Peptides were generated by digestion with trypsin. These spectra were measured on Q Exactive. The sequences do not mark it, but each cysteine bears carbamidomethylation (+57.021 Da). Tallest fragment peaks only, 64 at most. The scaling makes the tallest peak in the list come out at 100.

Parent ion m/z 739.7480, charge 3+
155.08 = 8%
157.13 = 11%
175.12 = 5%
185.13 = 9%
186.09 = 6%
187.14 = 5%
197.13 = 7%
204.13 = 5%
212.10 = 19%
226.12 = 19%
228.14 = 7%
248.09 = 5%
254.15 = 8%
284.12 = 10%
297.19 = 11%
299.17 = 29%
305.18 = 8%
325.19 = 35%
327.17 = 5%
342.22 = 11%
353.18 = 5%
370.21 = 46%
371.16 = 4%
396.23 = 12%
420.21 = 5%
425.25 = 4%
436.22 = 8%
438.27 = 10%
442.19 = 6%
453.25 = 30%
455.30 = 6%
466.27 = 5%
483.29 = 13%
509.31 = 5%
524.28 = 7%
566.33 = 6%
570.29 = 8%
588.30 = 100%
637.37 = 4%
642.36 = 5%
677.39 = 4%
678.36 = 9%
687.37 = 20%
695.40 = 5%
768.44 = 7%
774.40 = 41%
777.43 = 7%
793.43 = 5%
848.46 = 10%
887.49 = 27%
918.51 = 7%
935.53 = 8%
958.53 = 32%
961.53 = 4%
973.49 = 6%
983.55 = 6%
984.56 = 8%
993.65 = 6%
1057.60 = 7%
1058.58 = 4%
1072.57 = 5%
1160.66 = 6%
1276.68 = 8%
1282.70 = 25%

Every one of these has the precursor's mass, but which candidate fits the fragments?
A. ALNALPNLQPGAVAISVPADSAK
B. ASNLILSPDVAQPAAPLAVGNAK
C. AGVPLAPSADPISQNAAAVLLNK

A, which is ALNALPNLQPGAVAISVPADSAK.

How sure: confident, 99%
Ions assigned:
int(PG) 155.08
a2+ 157.13
b2+ 185.13
int(NA) 186.09
int(VP) 197.13
int(PN) 212.10
int(QP) 226.12
int(LN) 228.14
int(PAD) 284.12
b3+ 299.17
y3+ 305.18
int(LPN) 325.19
a4+ 342.22
b4-NH3+ 353.18
b4+ 370.21
int(PADS) 371.16
int(NALP) 396.23
y4+ 420.21
int(LPNL) 438.27
int(PNLQ) 453.25
a5+ 455.30
b5-NH3+ 466.27
b5+ 483.29
int(PGAVAI) 509.31
y6-H2O+ 570.29
y6+ 588.30
y7+ 687.37
y8+ 774.40
y9+ 887.49
b9-NH3+ 918.51
b9+ 935.53
y10+ 958.53
y11+ 1057.60
b12+ 1160.66
y14+ 1282.70